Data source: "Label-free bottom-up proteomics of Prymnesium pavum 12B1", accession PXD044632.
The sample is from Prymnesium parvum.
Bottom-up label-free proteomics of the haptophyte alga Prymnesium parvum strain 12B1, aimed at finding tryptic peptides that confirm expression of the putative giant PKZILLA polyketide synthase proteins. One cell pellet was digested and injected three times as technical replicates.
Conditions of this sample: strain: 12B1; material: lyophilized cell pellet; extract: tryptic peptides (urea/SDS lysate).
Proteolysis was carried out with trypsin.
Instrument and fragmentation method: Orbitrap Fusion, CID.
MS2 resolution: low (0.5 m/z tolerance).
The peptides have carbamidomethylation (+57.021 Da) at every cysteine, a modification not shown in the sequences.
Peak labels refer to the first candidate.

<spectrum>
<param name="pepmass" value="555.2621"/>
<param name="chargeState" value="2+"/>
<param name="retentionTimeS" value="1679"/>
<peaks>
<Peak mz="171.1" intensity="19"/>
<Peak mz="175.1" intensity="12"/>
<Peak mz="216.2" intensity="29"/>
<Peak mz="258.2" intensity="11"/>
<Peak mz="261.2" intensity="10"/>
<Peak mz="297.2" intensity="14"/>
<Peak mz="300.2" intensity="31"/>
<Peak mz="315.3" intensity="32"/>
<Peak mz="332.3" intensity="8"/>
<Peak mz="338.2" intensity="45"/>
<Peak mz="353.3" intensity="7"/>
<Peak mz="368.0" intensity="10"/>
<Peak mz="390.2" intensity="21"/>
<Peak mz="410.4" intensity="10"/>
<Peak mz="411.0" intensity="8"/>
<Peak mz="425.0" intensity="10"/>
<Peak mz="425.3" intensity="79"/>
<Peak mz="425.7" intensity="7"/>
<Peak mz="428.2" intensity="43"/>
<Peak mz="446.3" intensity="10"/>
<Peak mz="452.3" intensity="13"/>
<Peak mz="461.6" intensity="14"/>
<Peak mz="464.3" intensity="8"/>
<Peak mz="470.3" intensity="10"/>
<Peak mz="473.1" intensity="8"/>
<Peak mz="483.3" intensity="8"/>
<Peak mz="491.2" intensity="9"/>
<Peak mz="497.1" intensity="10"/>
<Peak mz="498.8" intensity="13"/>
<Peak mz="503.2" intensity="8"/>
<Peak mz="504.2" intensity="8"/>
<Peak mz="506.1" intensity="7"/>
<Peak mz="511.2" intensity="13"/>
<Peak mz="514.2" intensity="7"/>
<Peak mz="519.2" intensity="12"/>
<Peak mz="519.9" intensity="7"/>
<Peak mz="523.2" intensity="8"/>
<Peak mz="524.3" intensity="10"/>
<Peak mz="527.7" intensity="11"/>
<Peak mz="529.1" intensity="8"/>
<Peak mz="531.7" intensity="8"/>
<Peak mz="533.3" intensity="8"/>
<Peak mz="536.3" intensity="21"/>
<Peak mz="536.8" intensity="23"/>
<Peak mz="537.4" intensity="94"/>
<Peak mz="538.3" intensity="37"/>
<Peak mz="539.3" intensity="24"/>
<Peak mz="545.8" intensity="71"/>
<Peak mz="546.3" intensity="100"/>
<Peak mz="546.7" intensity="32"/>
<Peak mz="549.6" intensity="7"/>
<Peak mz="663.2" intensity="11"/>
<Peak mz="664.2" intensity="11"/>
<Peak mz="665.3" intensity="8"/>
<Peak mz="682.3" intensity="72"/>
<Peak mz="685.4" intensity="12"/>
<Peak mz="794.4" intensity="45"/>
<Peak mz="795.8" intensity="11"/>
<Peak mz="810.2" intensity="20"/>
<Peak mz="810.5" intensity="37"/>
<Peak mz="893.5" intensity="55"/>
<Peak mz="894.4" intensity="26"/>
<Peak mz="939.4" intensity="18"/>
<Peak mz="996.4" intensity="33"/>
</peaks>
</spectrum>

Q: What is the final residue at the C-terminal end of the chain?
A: Arginine, written R.

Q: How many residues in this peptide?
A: 9 residues in total.

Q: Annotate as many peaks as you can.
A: 175.1 (y1 +R); 338.2 (y2 +Y); 425.3 (y3 +S); 682.3 (y5 +QE); 810.5 (y6 +Q); 939.4 (y7 +E); 470.3 (y7^2+); 996.4 (y8 +G); 498.8 (y8^2+); 171.1 (b2 +LG); 300.2 (b3 +E); 428.2 (b4 +Q); 685.4 (b6 +QE); 536.3 (y4-18); 546.3 (precursor-18^2+)

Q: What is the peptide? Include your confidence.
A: LGEQQESYR (0.99)

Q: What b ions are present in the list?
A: b2, b3, b4 and b6.